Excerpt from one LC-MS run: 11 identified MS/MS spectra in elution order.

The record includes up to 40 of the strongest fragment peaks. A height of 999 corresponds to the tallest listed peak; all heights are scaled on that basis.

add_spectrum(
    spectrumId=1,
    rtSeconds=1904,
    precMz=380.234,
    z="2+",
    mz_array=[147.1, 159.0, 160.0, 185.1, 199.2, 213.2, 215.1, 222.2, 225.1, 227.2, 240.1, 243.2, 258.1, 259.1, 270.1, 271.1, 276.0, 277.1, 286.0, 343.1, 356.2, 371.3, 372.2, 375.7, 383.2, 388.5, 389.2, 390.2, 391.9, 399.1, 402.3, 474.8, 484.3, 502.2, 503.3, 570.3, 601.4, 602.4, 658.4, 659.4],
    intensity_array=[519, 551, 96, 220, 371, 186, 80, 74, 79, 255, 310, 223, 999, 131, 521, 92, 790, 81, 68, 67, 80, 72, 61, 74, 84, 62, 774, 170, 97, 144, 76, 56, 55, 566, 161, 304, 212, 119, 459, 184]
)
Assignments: b3 = 258.1 | y2 = 276.0 | y3 = 389.2 | y4 = 502.2 | b2 = 159.0 | y1 = 147.1 | y6 = 658.4 | b3-H2O = 240.1 | y5 = 601.4 | y6+i = 659.4 | y3+i = 390.2 | y4+i = 503.3 | a4 = 343.1
Peptide call: TGVIIEK
Reliability: 99%
Other possibilities: none found
Mods: none
Explained intensity: 61%
Backbone bonds with an ion: 6 of 6
Residues the ladder does not order: none

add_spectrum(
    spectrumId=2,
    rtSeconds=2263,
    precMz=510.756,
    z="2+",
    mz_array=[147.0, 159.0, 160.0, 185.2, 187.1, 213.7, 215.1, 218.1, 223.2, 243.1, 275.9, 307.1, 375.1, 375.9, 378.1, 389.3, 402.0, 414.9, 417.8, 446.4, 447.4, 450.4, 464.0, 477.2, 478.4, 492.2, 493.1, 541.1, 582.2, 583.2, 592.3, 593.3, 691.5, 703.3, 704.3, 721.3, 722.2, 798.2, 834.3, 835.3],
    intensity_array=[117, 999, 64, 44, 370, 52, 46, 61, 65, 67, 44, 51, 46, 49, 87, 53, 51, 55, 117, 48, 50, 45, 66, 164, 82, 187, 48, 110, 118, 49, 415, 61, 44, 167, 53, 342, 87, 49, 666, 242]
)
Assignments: a2 = 159.0 | y7 = 834.3 | y5 = 592.3 | b2 = 187.1 | y6 = 721.3 | y7+i = 835.3 | y6-H2O = 703.3 | y4 = 477.2 | y7^2 = 417.8 | y1 = 147.0 | y6+i = 722.2 | y2 = 218.1 | y5+i = 593.3
Peptide call: SVLEDC(+57.02)VAK
Reliability: 99%
Other possibilities: none found
Mods: carbamidomethylation on C6
Explained intensity: 69%
Backbone bonds with an ion: 6 of 8
Residues the ladder does not order: S1-V2, C6-V7

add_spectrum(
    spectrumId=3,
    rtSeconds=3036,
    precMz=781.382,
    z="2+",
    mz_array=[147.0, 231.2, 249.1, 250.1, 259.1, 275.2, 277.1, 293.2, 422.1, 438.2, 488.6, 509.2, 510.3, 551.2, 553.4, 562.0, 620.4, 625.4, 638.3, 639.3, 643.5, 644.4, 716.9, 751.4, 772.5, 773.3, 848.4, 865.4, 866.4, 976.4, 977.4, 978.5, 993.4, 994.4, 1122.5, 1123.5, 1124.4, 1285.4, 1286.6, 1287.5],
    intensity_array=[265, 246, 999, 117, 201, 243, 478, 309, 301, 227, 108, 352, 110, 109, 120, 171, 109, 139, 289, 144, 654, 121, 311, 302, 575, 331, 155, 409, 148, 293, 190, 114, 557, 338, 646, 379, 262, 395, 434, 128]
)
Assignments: a2 = 249.1 | y10^2 = 643.5 | y9 = 1122.5 | parent-H2O^2 = 772.5 | y8 = 993.4 | b2 = 277.1 | y7 = 865.4 | y10 = 1285.4 | y9+i = 1123.5 | y4 = 509.2 | y8+i = 994.4 | y11^2 = 716.9 | y6 = 751.4 | b3-H2O = 422.1 | y5 = 638.3 | y1 = 147.0 | y2 = 275.2 | y3 = 438.2 | b2-H2O = 259.1 | y9^2 = 562.0 | y7-NH3 = 848.4 | y7+i = 866.4 | y5+i = 639.3 | b10 = 1287.5 | y4+i = 510.3 | b4-H2O = 551.2 | y5-H2O = 620.4
Peptide call: EFYEQNLEAYKK
Reliability: 99%
Other possibilities: none found
Mods: none
Explained intensity: 76%
Backbone bonds with an ion: 11 of 11
Residues the ladder does not order: none

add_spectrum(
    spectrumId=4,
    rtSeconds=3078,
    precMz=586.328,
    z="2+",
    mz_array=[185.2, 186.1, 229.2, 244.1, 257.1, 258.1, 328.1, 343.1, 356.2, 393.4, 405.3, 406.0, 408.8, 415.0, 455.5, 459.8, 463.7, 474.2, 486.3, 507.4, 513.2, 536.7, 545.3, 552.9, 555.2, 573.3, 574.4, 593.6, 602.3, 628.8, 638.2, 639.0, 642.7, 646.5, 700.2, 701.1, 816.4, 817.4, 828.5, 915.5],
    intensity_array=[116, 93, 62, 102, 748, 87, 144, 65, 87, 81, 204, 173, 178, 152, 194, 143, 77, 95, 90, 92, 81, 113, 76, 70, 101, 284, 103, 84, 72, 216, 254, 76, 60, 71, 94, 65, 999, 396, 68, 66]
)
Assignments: y8 = 816.4 | b3 = 257.1 | y8+i = 817.4 | y8^2 = 408.8 | a4 = 328.1 | y2 = 244.1 | b4 = 356.2 | y9 = 915.5 | y3 = 343.1 | a3 = 229.2
Peptide call: AGQVPATGFVPK
Reliability: 90%
Other possibilities: none found
Mods: none
Explained intensity: 45%
Backbone bonds with an ion: 4 of 11
Residues the ladder does not order: A1-Q3, P5-F9, P11-K12

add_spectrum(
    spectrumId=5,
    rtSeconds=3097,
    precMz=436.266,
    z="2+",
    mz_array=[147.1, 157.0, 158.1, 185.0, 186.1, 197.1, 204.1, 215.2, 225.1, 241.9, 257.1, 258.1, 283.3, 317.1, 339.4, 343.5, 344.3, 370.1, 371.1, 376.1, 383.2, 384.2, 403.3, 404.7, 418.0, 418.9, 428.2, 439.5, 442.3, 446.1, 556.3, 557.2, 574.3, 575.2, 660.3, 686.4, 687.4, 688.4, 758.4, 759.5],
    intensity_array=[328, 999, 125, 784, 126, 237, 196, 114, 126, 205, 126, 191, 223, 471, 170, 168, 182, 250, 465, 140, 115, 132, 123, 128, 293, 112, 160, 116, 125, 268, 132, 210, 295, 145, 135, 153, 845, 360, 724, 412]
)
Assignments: a2 = 157.0 | y6 = 687.4 | b2 = 185.0 | y7 = 758.4 | y3 = 317.1 | y7+i = 759.5 | y6+i = 688.4 | y1 = 147.1 | y5 = 574.3 | y4 = 446.1 | y2 = 204.1 | y6^2 = 344.3 | y5+i = 575.2 | y5-H2O = 556.3
Peptide call: LALQELGK
Reliability: 99%
Other possibilities: none found
Mods: none
Explained intensity: 58%
Backbone bonds with an ion: 7 of 7
Residues the ladder does not order: none

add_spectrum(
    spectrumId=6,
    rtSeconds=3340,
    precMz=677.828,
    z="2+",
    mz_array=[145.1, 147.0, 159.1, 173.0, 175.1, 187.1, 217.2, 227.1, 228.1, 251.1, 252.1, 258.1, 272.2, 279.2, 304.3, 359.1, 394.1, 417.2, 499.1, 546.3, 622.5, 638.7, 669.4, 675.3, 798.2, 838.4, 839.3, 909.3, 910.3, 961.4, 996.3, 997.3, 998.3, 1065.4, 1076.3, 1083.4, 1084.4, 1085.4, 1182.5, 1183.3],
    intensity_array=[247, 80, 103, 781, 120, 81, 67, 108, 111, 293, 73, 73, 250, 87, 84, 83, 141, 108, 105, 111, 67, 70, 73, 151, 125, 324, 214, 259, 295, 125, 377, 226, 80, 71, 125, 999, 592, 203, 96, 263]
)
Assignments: y9 = 1083.4 | b2 = 173.0 | y9+i = 1084.4 | y8 = 996.3 | y6 = 838.4 | y7 = 909.3 | b3 = 272.2 | a2 = 145.1 | y8+i = 997.3 | y6+i = 839.3 | y5 = 675.3 | y1 = 175.1 | y4 = 546.3 | y3 = 417.2 | b6-H2O or y8^2 = 499.1 | y10 = 1182.5 | y2 = 304.3 | b4 = 359.1 | y9-H2O = 1065.4
Peptide call: TAVSSAYEELER
Reliability: 99%
Other possibilities: none found
Mods: none
Explained intensity: 66%
Backbone bonds with an ion: 10 of 11
Residues the ladder does not order: T1-A2

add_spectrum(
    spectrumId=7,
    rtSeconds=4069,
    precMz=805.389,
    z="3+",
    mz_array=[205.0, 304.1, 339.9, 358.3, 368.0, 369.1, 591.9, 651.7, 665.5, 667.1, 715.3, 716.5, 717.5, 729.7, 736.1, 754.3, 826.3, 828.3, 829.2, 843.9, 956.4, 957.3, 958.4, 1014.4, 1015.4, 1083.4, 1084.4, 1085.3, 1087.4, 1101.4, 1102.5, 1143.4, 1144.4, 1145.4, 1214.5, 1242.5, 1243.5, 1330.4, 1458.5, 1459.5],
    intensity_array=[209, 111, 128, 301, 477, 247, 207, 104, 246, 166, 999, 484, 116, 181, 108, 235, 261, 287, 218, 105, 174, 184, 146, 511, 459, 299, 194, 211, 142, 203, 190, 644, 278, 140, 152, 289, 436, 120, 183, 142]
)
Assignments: y7 = 715.3 | b8 = 1014.4 | y7^2 = 358.3 | b9-H2O = 1083.4 | y8-NH3 = 826.3 | b11^2 = 665.5 | b6 = 754.3 | y10 = 1085.3 | b10-H2O^2 = 591.9 | b9 = 1101.4 | b9-H2O+i = 1084.4 | b12 = 1458.5 | b12^2 = 729.7 | y9 = 956.4 | b5 = 667.1 | y11 = 1214.5 | b12+i = 1459.5 | b6-H2O = 736.1
Peptide call: RPSYYSPYSVEELQPGDDIAK
Reliability: 90%
Other possibilities: none found
Mods: none
Explained intensity: 46%
Backbone bonds with an ion: 8 of 20
Residues the ladder does not order: R1-Y5, P7-Y8, L13-Q14, P15-K21

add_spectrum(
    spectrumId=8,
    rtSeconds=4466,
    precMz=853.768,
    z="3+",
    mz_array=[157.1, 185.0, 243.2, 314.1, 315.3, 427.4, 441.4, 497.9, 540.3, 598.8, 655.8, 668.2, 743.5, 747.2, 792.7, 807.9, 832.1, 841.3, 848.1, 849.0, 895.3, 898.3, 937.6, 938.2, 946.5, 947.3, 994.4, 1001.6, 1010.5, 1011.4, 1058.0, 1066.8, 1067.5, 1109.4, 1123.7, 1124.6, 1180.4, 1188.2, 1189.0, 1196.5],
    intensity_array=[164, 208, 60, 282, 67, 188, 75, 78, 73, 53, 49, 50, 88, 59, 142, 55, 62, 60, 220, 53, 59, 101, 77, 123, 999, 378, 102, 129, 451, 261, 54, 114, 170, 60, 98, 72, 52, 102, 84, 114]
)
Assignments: y15^2 = 946.5 | y16^2 = 1010.5 | b3 = 314.1 | b2 = 185.0 | b4 = 427.4 | y17^2 = 1067.5 | a2 = 157.1 | y19^3 = 792.7 | y16-H2O^2 = 1001.6 | y9 = 1196.5 | y19^2 = 1188.2 | y7 = 994.4 | y14^2 = 898.3 | y18^2 = 1123.7 | y5 or y18-H2O^3 = 743.5 | y7^2 = 497.9 | y15-H2O^2 = 937.6 | b5 = 540.3 | y8 = 1109.4 | y13^2 = 841.3 | y17-H2O^2 = 1058.0
Peptide call: AIEILKPLEQDLSDNHNYQYR
Reliability: 99%
Other possibilities: none found
Mods: none
Explained intensity: 66%
Backbone bonds with an ion: 10 of 20
Residues the ladder does not order: A1-I2, E9-L12, N15-R21

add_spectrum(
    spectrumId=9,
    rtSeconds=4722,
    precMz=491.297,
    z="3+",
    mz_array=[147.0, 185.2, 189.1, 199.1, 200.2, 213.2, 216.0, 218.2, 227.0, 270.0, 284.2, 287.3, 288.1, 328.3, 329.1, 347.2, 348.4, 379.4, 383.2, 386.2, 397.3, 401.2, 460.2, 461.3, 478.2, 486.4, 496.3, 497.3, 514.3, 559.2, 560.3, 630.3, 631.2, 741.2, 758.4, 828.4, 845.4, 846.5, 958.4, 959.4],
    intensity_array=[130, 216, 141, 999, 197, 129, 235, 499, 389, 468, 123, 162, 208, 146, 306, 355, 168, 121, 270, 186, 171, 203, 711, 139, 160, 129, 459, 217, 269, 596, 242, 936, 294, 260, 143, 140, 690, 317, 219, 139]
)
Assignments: a2 = 199.1 | y6 = 630.3 | y4 = 460.2 | y8 = 845.4 | y5 = 559.2 | y2 = 218.2 | b5-H2O = 496.3 | b2 = 227.0 | y3 = 347.2 | y8+i = 846.5 | y6+i = 631.2 | b5 = 514.3 | y5+i = 560.3 | y9 = 958.4 | b4-H2O = 397.3 | b3 = 328.3 | y7 = 758.4 | y8-NH3 = 828.4 | y9+i = 959.4 | y4+i = 461.3 | y1 = 147.0 | a5 = 486.4
Peptide call: LITSVISQAVIEAK
Reliability: 99%
Other possibilities: none found
Mods: none
Explained intensity: 68%
Backbone bonds with an ion: 11 of 13
Residues the ladder does not order: S4-V5

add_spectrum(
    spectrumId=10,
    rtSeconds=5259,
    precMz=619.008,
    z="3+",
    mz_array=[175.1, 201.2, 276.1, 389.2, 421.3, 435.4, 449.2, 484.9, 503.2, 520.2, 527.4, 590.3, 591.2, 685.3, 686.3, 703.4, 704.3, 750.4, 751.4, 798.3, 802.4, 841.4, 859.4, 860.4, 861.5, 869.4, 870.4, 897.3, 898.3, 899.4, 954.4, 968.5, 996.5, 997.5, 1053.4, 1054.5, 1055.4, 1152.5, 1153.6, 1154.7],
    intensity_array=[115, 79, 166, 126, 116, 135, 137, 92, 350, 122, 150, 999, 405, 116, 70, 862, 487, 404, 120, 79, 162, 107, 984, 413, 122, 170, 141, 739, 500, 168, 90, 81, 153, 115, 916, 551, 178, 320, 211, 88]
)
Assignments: y5 = 590.3 | y8 = 859.4 | b10 = 1053.4 | y6 = 703.4 | b8 = 897.3 | b10+i = 1054.5 | b8+i = 898.3 | y6+i = 704.3 | y8+i = 860.4 | y5+i = 591.2 | b7 = 750.4 | y4 = 503.2 | b11 = 1152.5 | b11+i = 1153.6 | y16-H2O^2 or a8 = 869.4 | y2 = 276.1 | y7 = 802.4 | b9 = 996.5 | b10^2 = 527.4 | b4 = 449.2 | y3 = 389.2 | b5 = 520.2 | b7+i = 751.4 | y6-H2O = 685.3 | y8-H2O^2 or a4 = 421.3 | y1 = 175.1 | b9+i = 997.5 | b16^2 or y8-H2O = 841.4
Peptide call: VVIHADDFVGVLSNITR
Reliability: 99%
Other possibilities: none found
Mods: none
Explained intensity: 88%
Backbone bonds with an ion: 12 of 16
Residues the ladder does not order: V1-H4

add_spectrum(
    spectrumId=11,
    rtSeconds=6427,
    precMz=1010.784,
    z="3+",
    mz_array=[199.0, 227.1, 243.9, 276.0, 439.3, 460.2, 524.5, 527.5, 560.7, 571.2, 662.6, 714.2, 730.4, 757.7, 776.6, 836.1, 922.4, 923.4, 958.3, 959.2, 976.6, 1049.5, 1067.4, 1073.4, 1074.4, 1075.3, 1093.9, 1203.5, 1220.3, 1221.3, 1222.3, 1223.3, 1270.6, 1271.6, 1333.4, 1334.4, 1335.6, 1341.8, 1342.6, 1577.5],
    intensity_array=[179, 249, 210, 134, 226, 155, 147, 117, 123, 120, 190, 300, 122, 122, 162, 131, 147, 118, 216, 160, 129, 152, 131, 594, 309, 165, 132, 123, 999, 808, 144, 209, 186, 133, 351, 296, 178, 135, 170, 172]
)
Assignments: y9 = 1220.3 | y9+i = 1221.3 | y8 = 1073.4 | y10 = 1333.4 | y8+i = 1074.4 | y5 = 714.2 | y10+i = 1334.4 | b2 = 227.1 | y3 = 439.3 | y7 = 958.3 | b12 = 1270.6 | a2 = 199.0 | b15-H2O^2 = 776.6 | y7+i = 959.2 | b8 = 922.4 | y2 = 276.0 | b12+i = 1271.6 | b5-H2O = 571.2
Peptide call: ILFSQDAFGSFGALDGAIFDDEC(+57.02)DYEK
Reliability: 90%
Other possibilities: none found
Mods: carbamidomethylation on C23
Explained intensity: 63%
Backbone bonds with an ion: 10 of 26
Residues the ladder does not order: F3-F8, G9-G12, A13-A17, D21-E22, C23-D24, E26-K27

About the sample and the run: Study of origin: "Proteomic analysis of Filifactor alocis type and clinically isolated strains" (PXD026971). Origin (species): Filifactor alocis. Conditions of this sample: material: cells; medium: fastidious anaerobe agar; time: 3 days; extract: tryptic digest (PreOmics iST). Digestion protease: trypsin. Measured on Orbitrap Fusion (HCD). Fragment m/z values are accurate only to about 0.5.